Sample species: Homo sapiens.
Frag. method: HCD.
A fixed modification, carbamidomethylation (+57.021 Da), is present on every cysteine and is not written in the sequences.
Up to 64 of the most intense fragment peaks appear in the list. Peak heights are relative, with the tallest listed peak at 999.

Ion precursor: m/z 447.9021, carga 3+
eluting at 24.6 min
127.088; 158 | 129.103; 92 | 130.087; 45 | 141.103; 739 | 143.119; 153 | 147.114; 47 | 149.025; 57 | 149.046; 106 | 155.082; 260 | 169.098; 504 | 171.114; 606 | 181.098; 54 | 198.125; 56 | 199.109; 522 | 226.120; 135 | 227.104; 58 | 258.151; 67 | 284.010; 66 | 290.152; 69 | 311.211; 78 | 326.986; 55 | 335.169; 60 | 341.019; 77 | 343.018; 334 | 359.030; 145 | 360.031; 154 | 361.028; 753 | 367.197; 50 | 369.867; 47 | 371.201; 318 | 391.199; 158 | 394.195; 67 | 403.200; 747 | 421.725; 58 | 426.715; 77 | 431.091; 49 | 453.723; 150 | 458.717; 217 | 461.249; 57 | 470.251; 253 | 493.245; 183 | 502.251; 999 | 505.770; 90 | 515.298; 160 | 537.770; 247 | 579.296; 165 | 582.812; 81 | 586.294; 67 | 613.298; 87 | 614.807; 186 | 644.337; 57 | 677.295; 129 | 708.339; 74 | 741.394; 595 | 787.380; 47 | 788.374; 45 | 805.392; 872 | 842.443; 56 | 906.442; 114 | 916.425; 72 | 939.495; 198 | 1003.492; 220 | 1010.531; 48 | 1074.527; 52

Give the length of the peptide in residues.
Number of residues: 12.

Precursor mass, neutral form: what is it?
From (m/z − 1.00728) × 3 we get 1340.684 Da.

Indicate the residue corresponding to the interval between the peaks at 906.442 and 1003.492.
Gap 97.050: proline (P), residue mass 97.053.

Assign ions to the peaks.
127.088 int. GP-CO, 129.103 y1-H2O, 130.087 y1-NH3, 141.103 int. PA-CO, 143.119 a2, 147.114 y1, 155.082 int. GP, 169.098 int. PA, 171.114 b2, 181.098 int. PT-H2O, 199.109 int. PT, 226.120 int. GPA, 227.104 int. PE, 258.151 y4-CH4SO^2+, 290.152 y4^2+, 367.197 int. PAPT, 371.201 y6-CH4SO^2+, 391.199 y10^3+, 394.195 y6-H2O^2+, 403.200 y6^2+, 421.725 y7-CH4SO^2+, 453.723 y7^2+, 470.251 y8-CH4SO^2+, 493.245 y8-H2O^2+, 502.251 y8^2+, 505.770 y9-CH4SO^2+, 515.298 y4-CH4SO, 537.770 y9^2+, 579.296 y4, 582.812 y11-CH4SO^2+, 586.294 y10^2+, 614.807 y11^2+, 644.337 y5-CH4SO, 708.339 y5, 741.394 y6-CH4SO, 787.380 y6-H2O, 805.392 y6, 842.443 y7-CH4SO, 906.442 y7, 939.495 y8-CH4SO, 1003.492 y8, 1010.531 y9-CH4SO, 1074.527 y9

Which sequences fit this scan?
LGPAPTPEM[Oxidation]REK
Reliability: 99%
Other candidates: none found